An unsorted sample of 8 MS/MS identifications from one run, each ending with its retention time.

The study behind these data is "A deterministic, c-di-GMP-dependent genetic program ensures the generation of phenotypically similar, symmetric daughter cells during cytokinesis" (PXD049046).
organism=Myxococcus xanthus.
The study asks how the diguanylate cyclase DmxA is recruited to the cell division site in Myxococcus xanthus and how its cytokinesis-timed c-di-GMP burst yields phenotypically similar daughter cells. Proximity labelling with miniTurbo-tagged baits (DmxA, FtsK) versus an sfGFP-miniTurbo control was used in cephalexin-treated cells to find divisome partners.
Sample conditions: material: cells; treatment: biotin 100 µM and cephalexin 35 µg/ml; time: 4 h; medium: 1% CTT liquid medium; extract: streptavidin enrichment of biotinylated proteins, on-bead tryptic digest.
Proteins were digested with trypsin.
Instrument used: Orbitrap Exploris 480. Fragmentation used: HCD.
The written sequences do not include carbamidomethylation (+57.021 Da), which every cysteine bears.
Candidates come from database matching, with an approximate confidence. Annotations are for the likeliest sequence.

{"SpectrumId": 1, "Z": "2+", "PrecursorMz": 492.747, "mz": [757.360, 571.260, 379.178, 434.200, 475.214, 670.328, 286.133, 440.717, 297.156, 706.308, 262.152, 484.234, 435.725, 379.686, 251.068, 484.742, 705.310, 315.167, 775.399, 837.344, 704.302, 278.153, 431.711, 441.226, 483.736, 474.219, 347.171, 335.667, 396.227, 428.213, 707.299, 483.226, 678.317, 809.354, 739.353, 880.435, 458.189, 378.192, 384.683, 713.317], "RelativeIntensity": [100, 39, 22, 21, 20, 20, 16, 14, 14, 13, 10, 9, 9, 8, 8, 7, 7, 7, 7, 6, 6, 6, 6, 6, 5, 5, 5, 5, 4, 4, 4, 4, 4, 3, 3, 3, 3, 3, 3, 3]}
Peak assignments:
m/z 347.171: y3
m/z 434.200: y4
m/z 571.260: y5
m/z 286.133: y5²⁺
m/z 670.328: y6
m/z 335.667: y6²⁺
m/z 757.360: y7
m/z 435.725: y8²⁺
m/z 315.167: b3
m/z 739.353: y7-H2O
m/z 297.156: b3-H2O
m/z 396.227: b4-H2O
m/z 678.317: b7-NH3
m/z 484.234: precursor-NH3²⁺
Candidate: NISVHSGDR (confident)
Recorded at 8.2 min

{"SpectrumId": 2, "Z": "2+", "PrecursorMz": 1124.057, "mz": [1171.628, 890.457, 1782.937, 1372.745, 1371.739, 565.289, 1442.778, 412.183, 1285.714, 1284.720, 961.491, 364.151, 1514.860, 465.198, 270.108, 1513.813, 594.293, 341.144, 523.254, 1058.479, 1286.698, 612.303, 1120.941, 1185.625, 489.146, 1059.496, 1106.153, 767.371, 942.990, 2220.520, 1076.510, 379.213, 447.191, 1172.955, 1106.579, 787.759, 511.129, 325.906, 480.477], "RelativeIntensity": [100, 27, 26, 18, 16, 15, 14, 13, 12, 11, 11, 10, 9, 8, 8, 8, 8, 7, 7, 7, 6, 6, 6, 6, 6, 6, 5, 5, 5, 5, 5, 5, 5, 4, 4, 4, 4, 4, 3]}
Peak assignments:
m/z 379.213: y3
m/z 565.289: y4
m/z 890.457: y7
m/z 961.491: y8
m/z 1171.628: y10
m/z 1284.720: y11
m/z 1371.739: y12
m/z 1442.778: y13
m/z 1513.813: y14
m/z 1782.937: y17
m/z 364.151: b3
m/z 465.198: b4
m/z 1076.510: b11
m/z 447.191: b4-H2O
m/z 1058.479: b11-H2O
m/z 270.108: internal-PGD
m/z 341.144: internal-PGDA
m/z 412.183: internal-PGDAA
m/z 1285.714: y11 13C
m/z 1372.745: y12 13C
Candidate: TDFTPGDAASLPLAPLDWFGR (confident)
Recorded at 42.0 min

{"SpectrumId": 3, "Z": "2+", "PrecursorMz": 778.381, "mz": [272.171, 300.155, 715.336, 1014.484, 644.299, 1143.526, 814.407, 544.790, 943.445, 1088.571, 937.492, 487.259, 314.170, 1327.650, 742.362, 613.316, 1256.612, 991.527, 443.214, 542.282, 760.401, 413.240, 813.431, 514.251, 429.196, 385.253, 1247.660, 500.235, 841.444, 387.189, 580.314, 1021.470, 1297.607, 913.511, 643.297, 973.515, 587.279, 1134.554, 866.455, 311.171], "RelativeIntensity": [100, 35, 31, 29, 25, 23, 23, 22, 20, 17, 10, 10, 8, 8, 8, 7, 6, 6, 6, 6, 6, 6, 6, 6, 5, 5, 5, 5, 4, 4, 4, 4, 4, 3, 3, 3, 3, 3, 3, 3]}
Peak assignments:
m/z 272.171: y2
m/z 587.279: y5
m/z 644.299: y6
m/z 715.336: y7
m/z 814.407: y8
m/z 943.445: y9
m/z 1014.484: y10
m/z 1143.526: y11
m/z 1256.612: y12
m/z 1327.650: y13
m/z 300.155: b3
m/z 413.240: b4
m/z 542.282: b5
m/z 613.316: b6
m/z 742.362: b7
m/z 314.170: internal-EAL
m/z 429.196: internal-EAEV
m/z 443.214: internal-EALE
Candidate: VEALEAEVAGAEDPR (confident)
Recorded at 19.7 min

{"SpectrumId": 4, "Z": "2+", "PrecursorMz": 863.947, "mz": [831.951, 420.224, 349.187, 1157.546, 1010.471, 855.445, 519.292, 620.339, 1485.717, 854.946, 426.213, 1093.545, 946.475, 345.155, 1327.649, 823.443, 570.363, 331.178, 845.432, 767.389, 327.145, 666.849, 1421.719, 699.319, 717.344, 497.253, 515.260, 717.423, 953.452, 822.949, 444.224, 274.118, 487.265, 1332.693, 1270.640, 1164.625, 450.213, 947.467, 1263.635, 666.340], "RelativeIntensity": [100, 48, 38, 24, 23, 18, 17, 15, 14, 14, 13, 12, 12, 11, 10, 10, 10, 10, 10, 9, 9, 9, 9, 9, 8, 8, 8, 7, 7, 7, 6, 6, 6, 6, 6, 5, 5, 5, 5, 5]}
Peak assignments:
m/z 450.213: y3
m/z 767.389: y6
m/z 953.452: y8
m/z 1010.471: y9
m/z 1157.546: y10
m/z 1270.640: y11
m/z 1327.649: y12
m/z 1485.717: y14
m/z 570.363: b6
m/z 717.423: b7
m/z 946.475: y9-CH4SO
m/z 1093.545: y10-CH4SO
m/z 1421.719: y14-CH4SO
m/z 831.951: precursor-CH4SO²⁺
m/z 854.946: precursor-H2O²⁺
m/z 855.445: precursor-NH3²⁺
Candidate: KLGTGLFGGEGFIM(+15.99)QR (confident)
Recorded at 27.8 min

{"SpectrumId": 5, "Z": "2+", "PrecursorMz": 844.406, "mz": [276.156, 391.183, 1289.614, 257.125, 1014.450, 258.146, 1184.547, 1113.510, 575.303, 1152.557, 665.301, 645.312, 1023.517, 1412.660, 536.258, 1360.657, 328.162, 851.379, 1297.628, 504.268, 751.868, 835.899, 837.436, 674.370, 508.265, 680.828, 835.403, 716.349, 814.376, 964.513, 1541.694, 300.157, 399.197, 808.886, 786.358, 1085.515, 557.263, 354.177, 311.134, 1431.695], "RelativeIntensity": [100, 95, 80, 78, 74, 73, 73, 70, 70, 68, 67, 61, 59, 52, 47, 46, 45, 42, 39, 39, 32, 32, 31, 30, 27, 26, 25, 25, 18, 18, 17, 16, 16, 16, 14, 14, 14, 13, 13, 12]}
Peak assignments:
m/z 276.156: y2
m/z 391.183: y3
m/z 504.268: y4
m/z 575.303: y5
m/z 674.370: y6
m/z 837.436: y7
m/z 1023.517: y8
m/z 1152.557: y9
m/z 1289.614: y10
m/z 645.312: y10²⁺
m/z 1360.657: y11
m/z 680.828: y11²⁺
m/z 1431.695: y12
m/z 716.349: y12²⁺
m/z 751.868: y13²⁺
m/z 808.886: y14²⁺
m/z 257.125: b3
m/z 328.162: b4
m/z 399.197: b5
m/z 536.258: b6
m/z 665.301: b7
m/z 851.379: b8
m/z 1014.450: b9
m/z 1113.510: b10
m/z 557.263: b10²⁺
m/z 1184.547: b11
m/z 1297.628: b12
m/z 1412.660: b13
m/z 1541.694: b14
m/z 258.146: y2-H2O
m/z 311.134: b4-NH3
m/z 508.265: a6
m/z 1085.515: a10
m/z 835.403: precursor-H2O²⁺
m/z 835.899: precursor-NH3²⁺
m/z 300.157: internal-AID
Candidate: ANAAAHEWYVAIDEK (confident)
Recorded at 22.1 min

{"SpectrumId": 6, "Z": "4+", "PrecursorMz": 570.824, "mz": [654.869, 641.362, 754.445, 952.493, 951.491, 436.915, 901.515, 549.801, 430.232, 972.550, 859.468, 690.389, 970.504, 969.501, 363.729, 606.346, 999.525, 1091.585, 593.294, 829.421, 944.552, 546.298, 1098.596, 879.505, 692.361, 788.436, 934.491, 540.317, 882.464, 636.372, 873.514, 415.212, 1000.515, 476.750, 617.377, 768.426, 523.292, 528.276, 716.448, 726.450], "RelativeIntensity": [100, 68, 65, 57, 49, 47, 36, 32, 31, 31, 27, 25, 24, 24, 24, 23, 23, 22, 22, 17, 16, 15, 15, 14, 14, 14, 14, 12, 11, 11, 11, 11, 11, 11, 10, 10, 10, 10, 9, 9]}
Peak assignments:
m/z 430.232: y4
m/z 593.294: y5
m/z 692.361: y6
m/z 829.421: y7
m/z 415.212: y7²⁺
m/z 999.525: y9
m/z 1098.596: y10
m/z 549.801: y10²⁺
m/z 606.346: y11²⁺
m/z 654.869: y12²⁺
m/z 436.915: y12³⁺
m/z 690.389: y13²⁺
m/z 641.362: b5
m/z 754.445: b6
m/z 901.515: b7
m/z 972.550: b8
m/z 726.450: a6
m/z 873.514: a7
m/z 944.552: a8
m/z 528.276: internal-LREE
m/z 617.377: internal-PLVGLH
Candidate: ILREEIFAPLVGLHVYPDAK (confident)
Recorded at 36.7 min

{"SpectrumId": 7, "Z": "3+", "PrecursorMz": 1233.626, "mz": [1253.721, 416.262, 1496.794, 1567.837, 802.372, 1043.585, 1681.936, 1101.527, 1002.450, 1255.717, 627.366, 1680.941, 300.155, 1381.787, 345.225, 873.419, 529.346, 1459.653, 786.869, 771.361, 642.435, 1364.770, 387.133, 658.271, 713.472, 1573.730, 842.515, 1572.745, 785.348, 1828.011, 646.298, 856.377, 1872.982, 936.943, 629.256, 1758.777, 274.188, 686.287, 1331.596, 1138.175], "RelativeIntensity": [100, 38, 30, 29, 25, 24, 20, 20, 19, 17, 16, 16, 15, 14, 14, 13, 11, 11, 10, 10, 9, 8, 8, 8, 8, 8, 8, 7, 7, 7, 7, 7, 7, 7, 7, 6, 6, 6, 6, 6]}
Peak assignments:
m/z 274.188: y2
m/z 345.225: y3
m/z 416.262: y4
m/z 529.346: y5
m/z 642.435: y6
m/z 713.472: y7
m/z 842.515: y8
m/z 1043.585: y10
m/z 1253.721: y12
m/z 627.366: y12²⁺
m/z 1381.787: y13
m/z 1496.794: y14
m/z 1567.837: y15
m/z 1680.941: y16
m/z 1828.011: y17
m/z 646.298: b5
m/z 802.372: b7
m/z 873.419: b8
m/z 1002.450: b9
m/z 1101.527: b10
m/z 1331.596: b12
m/z 1459.653: b13
m/z 1572.745: b14
m/z 1758.777: b16
m/z 1364.770: y13-NH3
m/z 387.133: b3-NH3
m/z 629.256: b5-NH3
m/z 686.287: b6-NH3
m/z 785.348: b7-NH3
m/z 856.377: b8-NH3
m/z 300.155: internal-IEG
m/z 1681.936: y16 13C
Candidate: QQM(+15.99)IEGVAEVDDQLGELFLADQPISNEALIAAVR (confident)
Recorded at 42.6 min

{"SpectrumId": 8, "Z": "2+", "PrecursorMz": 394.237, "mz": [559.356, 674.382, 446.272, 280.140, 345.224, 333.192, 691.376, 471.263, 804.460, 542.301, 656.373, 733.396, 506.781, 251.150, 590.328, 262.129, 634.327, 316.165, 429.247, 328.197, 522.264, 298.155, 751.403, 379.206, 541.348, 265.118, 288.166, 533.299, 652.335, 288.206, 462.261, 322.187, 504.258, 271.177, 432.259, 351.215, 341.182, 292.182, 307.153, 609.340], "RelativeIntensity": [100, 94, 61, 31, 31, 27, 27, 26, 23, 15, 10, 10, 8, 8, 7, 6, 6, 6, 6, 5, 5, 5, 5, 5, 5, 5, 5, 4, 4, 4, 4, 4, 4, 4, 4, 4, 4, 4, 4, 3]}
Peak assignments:
m/z 288.206: y2
m/z 345.224: y3
m/z 446.272: y4
m/z 559.356: y5
m/z 674.382: y6
m/z 271.177: y2-NH3
m/z 328.197: y3-NH3
m/z 429.247: y4-NH3
m/z 541.348: y5-H2O
m/z 656.373: y6-H2O
Candidate: LDLTGLR (confident)
Recorded at 20.2 min